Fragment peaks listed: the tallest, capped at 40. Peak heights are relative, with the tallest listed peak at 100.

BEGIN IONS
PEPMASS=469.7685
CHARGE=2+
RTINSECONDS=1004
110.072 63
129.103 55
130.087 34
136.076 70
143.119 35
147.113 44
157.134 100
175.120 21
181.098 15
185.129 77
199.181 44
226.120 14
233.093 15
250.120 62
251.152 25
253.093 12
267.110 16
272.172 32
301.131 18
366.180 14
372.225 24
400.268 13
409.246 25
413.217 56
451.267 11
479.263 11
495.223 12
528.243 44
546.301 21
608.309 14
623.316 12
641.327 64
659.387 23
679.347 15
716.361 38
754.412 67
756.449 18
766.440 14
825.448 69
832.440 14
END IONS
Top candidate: IAIIDHEK
Estimated confidence: low, 50%
Alternatives: IAILDHEK [low, 50%]
Annotation under the best match: y1 (147.11), y3 (413.22), y4 (528.24), y5 (641.33), y6 (754.41), y7 (825.45), b2 (185.13), y1-H2O (129.10), y1-NH3 (130.09), y5-H2O (623.32), a2 (157.13), internal DH (253.09), internal HE (267.11), internal IDH (366.18), internal IIDH (479.26), internal IDHE (495.22), imm(H) (110.07)

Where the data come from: Enzyme: trypsin. Acquired with HCD fragmentation.